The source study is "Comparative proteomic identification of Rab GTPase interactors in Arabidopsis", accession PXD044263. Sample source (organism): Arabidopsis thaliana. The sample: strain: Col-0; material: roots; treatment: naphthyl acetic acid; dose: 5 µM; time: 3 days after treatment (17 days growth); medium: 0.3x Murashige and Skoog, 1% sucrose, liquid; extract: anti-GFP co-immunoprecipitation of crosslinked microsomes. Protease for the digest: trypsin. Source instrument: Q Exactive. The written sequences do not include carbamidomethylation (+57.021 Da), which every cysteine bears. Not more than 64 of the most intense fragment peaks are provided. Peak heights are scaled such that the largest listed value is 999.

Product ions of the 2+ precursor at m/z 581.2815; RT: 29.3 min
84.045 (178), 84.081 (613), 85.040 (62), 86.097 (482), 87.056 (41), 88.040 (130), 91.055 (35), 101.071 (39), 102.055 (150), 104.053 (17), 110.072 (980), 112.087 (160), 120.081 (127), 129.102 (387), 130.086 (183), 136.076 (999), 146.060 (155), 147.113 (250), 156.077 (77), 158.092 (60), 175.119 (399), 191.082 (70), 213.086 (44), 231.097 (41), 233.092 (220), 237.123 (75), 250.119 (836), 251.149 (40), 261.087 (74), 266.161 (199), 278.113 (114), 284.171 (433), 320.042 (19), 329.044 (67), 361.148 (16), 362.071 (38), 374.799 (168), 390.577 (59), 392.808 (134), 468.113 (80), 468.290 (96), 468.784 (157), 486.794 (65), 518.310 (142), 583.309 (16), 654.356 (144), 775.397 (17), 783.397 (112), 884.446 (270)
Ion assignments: y1 at 147.113, y2 at 284.171, y4 at 468.290, y6 at 654.356, y7 at 783.397, y8 at 884.446, b2 at 278.113, y1-H2O at 129.102, y1-NH3 at 130.086, y2-H2O at 266.161, b2-NH3 at 261.087, b3-H2O at 361.148, a1 at 87.056, a2 at 250.119, internal TE-H2O at 213.086, internal TE at 231.097, internal LH at 251.149, imm E-H2O at 84.045, imm K-NH3 at 84.081, imm L/I at 86.097, imm D at 88.040, imm E at 102.055, imm H at 110.072, imm Y at 136.076
Possible sequences:
  NYTEADALHK: very high
Modifications: none
Formula: C50H76N14O18
Precursor error: +1.9 ppm
Matched intensity: 73%
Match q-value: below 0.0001
Protein match: Staphylococcal-like nuclease CAN1 (CAN1, F4IZC5)
Location: 179-188
Taxon: Arabidopsis thaliana
Residues the ladder does not order: N1-Y2, A5-D6, A7-L8